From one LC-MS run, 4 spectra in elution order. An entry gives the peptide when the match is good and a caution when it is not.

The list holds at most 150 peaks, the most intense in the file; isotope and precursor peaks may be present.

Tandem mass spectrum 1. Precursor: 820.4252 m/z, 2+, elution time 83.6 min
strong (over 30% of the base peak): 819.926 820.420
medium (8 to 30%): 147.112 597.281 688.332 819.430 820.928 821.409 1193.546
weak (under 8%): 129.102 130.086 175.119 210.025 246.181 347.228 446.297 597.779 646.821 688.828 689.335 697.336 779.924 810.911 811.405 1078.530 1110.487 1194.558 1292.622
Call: AHRLEINEDDVTVK via the M+1 peak, very likely
Modified residues: none | Bonds covered: 5 of 13 | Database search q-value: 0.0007 | Species: Pseudomonas putida
Matched peaks:
  819.926 precursor++
  688.332 b12-H2O++
  1193.546 b10
  597.281 b10++
  147.112 y1
  347.228 y3
  246.181 y2
  597.779 b10++ iso1
  129.102 y1-H2O
  688.828 b12-H2O++ iso1
  811.405 precursor-NH3++
  446.297 y4
  697.336 b12++
  130.086 y1-NH3
  1292.622 b11
  1078.530 b9
  1194.558 b10 iso1
  646.821 b11++
  689.335 b12-H2O++ iso2

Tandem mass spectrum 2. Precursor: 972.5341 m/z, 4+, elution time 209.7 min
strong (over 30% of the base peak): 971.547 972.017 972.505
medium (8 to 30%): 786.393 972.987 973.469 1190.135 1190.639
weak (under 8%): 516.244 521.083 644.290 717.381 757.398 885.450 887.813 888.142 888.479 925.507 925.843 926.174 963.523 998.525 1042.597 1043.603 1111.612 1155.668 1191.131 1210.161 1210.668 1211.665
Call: RASQIVIQFKPVPHELFSGGQVNQLLIQLQPDER via the M+2 peak, toss-up
Matched peaks:
  516.244 y4
  888.142 b24+++ iso1
  998.525 y8
  925.843 b25+++ iso1
  885.450 y7
  1111.612 y9
  887.813 b24+++
  925.507 b25+++
  1210.668 b22++ iso1
  926.174 b25+++ iso2
  1210.161 b22++
  888.479 b24+++ iso2
  644.290 y5
  757.398 y6

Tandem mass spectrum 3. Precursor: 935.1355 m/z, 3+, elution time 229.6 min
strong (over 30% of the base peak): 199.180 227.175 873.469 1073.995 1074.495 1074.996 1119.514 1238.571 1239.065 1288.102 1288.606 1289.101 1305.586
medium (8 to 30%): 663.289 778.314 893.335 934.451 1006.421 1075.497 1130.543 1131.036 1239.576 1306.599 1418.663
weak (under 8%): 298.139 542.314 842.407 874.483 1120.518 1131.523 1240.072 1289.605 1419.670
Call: LIVSELPDC(cam)DLKLWLIDDQNMDR via the M+2 peak, near certain
Modified residues: carbamidomethylation on C9 | Bonds covered: 11 of 22 | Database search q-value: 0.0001 | Species: Pseudomonas putida
Matched peaks:
  1074.495 y17++ iso1
  1073.995 y17++
  227.175 b2
  199.180 a2
  1288.606 y21++ iso1
  1074.996 y17++ iso2
  1288.102 y21++
  1239.065 y20++ iso1
  1238.571 y20++
  1289.101 y21++ iso2
  1305.586 y10
  1119.514 y9
  1006.421 y8
  1130.543 y18++
  1306.599 y10 iso1
  1239.576 y20++ iso2
  1131.036 y18++ iso1
  1418.663 y11
  1075.497 y17++ iso3
  893.335 y7
  778.314 y6
  663.289 y5
  1419.670 y11 iso1
  1240.072 y20++ iso3
  1289.605 y21++ iso3
  542.314 b5
  1120.518 y9 iso1

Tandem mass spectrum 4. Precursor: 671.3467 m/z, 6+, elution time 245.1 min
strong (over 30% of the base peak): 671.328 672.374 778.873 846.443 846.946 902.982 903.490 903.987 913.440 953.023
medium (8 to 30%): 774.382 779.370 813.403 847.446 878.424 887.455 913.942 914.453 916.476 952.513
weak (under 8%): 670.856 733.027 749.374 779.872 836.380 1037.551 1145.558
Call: AVADVIRYEHPQIQAIVVAYLDPDQAGEVLSNFDHK via the M+2 peak, toss-up
Matched peaks:
  846.443 b15++
  778.873 y14++
  903.490 b16++ iso1
  846.946 b15++ iso1
  953.023 b17++ iso1
  902.982 b16++
  903.987 b16++ iso2
  952.513 b17++
  779.370 y14++ iso1
  847.446 b15++ iso2
  1037.551 b19++
  836.380 y15++
  779.872 y14++ iso2
  1145.558 y10

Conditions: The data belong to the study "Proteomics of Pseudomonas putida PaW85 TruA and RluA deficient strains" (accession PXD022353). The sample is from Pseudomonas putida KT2440. Experimental condition: strain: PaW85 (KT2440 isogenic); material: whole cells; genotype: wild type; medium: M9 glucose + casamino acids; time: mid-log phase. The digest was prepared with trypsin. For these measurements the instrument was LTQ Orbitrap XL.